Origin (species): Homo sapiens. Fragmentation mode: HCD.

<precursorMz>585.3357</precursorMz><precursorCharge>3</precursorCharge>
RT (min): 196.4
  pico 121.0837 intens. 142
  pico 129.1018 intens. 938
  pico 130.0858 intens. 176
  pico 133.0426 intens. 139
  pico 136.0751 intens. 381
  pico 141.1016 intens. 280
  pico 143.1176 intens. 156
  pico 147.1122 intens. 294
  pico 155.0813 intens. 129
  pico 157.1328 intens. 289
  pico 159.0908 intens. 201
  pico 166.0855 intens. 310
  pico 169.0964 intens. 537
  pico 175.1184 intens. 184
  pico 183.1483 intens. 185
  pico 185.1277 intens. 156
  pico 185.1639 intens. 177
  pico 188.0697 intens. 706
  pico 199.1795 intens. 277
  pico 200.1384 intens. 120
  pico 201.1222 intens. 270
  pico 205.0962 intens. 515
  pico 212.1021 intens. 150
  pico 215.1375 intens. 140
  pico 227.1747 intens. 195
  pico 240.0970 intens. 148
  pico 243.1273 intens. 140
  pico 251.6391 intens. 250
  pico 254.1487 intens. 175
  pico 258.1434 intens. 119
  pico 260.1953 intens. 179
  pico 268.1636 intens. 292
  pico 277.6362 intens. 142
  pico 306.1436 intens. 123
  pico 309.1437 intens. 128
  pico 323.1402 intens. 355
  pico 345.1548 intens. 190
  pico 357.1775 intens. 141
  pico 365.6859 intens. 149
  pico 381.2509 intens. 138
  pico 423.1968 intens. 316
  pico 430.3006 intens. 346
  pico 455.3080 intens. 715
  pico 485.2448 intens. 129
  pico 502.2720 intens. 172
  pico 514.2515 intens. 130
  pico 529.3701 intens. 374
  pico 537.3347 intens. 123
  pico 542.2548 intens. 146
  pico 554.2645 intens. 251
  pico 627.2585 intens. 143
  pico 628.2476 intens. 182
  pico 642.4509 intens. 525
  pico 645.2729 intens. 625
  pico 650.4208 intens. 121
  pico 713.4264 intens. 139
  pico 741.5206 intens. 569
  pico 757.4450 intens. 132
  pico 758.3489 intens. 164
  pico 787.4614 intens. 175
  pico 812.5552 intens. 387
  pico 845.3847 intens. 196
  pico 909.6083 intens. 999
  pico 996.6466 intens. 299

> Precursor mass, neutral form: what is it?
1752.985 Da, calculated as (m/z − 1.00728) × 3.

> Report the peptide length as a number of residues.
The peptide has 17 residues.

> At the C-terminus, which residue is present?
K = lysine.

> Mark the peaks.
147.1122 is y(1) | 260.1953 is y(2) | 430.3006 is y(4) | 529.3701 is y(5) | 642.4509 is y(6) | 741.5206 is y(7) | 812.5552 is y(8) | 909.6083 is y(9) | 455.3080 is y(9)++ | 996.6466 is y(10) | 485.2448 is b(5) | 243.1273 is b(5)++ | 645.2729 is b(6) | 323.1402 is b(6)++ | 845.3847 is b(8) | 423.1968 is b(8)++ | 129.1018 is y(1)-H2O | 130.0858 is y(1)-NH3 | 627.2585 is b(6)-H2O | 628.2476 is b(6)-NH3 | 141.1016 is internal-PA-CO | 169.0964 is internal-PA | 199.1795 is internal-LL-CO | 201.1222 is internal-LS | 227.1747 is internal-LL | 268.1636 is internal-PAV | 381.2509 is internal-PAVI | 537.3347 is internal-PAVIVG | 133.0426 is C(cam) immonium

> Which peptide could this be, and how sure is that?
KNAGNC[+57.0215]LSPAVIVGLLK (firm)

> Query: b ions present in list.
b5, b6 and b8.

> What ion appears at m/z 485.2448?
The m/z 485.2448 peak is b(5), meaning the first 5 residues (KNAGN), charge 1+.

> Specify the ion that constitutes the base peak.
m/z 909.6083 is assigned as y(9), that is, the last 9 residues (PAVIVGLLK), charge 1+.

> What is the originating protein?
D-3-phosphoglycerate dehydrogenase (PHGDH, O43175), residues 364 to 380.